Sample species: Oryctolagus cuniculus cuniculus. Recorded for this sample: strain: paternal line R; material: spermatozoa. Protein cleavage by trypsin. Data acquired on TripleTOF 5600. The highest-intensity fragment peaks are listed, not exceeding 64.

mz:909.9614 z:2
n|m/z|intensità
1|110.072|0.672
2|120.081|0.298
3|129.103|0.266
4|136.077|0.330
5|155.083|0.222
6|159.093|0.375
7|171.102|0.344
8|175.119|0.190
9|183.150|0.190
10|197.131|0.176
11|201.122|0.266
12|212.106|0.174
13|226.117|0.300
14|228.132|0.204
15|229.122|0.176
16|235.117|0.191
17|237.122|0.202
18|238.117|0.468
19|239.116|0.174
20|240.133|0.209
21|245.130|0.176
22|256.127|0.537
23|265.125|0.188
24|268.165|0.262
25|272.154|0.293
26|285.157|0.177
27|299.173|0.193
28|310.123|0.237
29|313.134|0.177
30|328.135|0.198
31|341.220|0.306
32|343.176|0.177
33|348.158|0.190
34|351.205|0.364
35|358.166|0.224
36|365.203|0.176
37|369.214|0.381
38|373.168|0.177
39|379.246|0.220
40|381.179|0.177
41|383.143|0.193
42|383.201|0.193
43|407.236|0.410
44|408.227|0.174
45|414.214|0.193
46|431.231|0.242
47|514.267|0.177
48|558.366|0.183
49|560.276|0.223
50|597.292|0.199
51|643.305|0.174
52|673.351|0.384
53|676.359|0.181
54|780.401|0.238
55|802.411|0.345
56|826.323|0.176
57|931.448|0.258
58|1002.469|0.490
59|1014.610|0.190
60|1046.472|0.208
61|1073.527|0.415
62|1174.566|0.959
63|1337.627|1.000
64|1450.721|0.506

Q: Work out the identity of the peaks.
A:
175.12 y1 +R
431.23 y5
560.28 y6 +E
673.35 y7 +I
802.41 y8 +E
931.45 y9 +E
1002.47 y10 +A
1073.53 y11 +A
1174.57 y12 +T
1337.63 y13 +Y
1450.72 y14 +I
268.17 b3 +LPG
369.21 b4 +T
343.18 y4-NH3
414.21 y5-NH3
351.21 b4-H2O
183.15 a2
341.22 a4
238.12 int PGT-H2O
256.13 int PGT
373.17 int TAAE
136.08 Imm-Y

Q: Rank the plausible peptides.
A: LPGTIYTAAEEIEAAGGR - 99%

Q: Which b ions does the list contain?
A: b3 and b4.

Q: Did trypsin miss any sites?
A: Missed sites: 0.

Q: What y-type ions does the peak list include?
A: y1, y5, y6, y7, y8, y9, y10, y11, y12, y13 and y14.

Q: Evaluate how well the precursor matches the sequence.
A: Expected m/z 909.9652; deviation -4.2 ppm.